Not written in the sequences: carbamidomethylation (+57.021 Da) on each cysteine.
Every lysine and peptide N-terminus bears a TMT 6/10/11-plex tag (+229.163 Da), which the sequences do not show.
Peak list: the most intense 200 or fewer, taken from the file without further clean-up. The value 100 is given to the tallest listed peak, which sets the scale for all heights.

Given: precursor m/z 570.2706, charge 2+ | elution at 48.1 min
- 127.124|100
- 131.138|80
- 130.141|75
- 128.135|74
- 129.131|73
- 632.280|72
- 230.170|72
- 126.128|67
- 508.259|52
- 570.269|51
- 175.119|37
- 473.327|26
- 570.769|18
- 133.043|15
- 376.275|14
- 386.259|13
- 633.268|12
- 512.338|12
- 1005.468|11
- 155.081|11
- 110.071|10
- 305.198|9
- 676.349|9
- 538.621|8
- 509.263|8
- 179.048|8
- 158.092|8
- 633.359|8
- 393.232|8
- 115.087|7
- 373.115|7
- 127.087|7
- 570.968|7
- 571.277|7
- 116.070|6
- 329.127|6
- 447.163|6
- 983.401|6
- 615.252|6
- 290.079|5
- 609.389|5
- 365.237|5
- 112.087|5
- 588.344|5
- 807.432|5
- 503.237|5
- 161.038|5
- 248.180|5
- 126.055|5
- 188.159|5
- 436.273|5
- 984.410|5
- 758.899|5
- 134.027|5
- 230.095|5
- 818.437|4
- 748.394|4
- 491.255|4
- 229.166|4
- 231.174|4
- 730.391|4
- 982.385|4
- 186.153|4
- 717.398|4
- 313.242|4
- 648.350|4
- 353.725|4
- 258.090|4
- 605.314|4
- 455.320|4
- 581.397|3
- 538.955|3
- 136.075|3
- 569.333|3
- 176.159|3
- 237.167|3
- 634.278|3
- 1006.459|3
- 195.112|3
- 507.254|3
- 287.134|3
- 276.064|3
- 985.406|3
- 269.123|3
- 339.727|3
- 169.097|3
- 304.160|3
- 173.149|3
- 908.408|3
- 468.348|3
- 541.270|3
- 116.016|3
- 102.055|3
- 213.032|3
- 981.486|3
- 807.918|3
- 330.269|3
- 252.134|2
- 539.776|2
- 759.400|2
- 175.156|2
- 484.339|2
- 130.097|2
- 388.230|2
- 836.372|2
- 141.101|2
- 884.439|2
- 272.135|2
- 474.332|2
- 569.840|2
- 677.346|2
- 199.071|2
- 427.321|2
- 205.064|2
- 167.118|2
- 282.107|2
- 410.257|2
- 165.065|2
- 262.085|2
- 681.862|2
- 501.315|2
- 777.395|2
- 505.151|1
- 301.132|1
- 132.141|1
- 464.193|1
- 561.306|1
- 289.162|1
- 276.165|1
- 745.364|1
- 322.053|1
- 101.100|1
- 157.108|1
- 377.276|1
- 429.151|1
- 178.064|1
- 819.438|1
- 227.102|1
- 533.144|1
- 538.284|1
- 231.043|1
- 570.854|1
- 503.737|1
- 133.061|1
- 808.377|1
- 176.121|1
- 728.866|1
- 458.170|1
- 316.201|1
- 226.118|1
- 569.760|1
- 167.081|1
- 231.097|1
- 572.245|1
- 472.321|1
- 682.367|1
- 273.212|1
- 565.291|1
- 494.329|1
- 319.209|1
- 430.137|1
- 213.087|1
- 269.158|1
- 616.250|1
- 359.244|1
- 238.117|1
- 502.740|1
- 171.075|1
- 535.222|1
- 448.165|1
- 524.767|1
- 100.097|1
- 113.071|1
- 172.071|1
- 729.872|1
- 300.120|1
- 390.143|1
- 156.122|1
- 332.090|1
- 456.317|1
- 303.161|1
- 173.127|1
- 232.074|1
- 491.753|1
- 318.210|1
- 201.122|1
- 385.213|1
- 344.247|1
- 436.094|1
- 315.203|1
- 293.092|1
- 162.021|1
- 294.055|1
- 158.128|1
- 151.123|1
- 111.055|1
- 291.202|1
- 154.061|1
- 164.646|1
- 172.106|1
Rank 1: YDPACER [0.99]
Formula: C45[13C]4H75N12[15N]O16S | Share of listed intensity explained: 65% | Cleavages seen: 6 of 6 | Protein match: MACPF domain-containing protein (C8A, A0ABI8A625) | Taxon: Felis catus | Observed mass: 1138.527 Da
Fragment ions:
- reporter ion, 127.12
- reporter ion, 131.14
- reporter ion, 130.14
- reporter ion, 128.14
- reporter ion, 129.13
- y5, 632.28
- cleaved tag, 230.17
- reporter ion, 126.13
- b2, 508.26
- precursor^2+, 570.27
- y1, 175.12
- precursor^2+ 13C, 570.77
- imm C(cam), 133.04
- b4, 676.35
- b2 13C, 509.26
- y1-NH3, 158.09
- b1, 393.23
- int(PAC), 329.13
- y3-NH3, 447.16
- y5-NH3, 615.25
- a1, 365.24
- imm R-NH3, 112.09
- cleaved tag 13C, 231.17
- a4, 648.35
- b3, 605.31
- imm Y, 136.08
- y2-NH3, 287.13
- y2, 304.16
- imm E, 102.06
- b5, 836.37
- b4 13C, 677.35
- reporter ion 13C, 132.14
- y3, 464.19
- y1-H2O, 157.11
- y1 13C, 176.12
- int(PACE), 458.17
- y5-NH3 13C, 616.25
- y3-NH3 13C, 448.17

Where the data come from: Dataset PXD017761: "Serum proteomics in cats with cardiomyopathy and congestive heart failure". This one is from Felis catus. Conditions of this sample: material: serum. The digest was prepared with trypsin. MS/MS acquired on Q Exactive.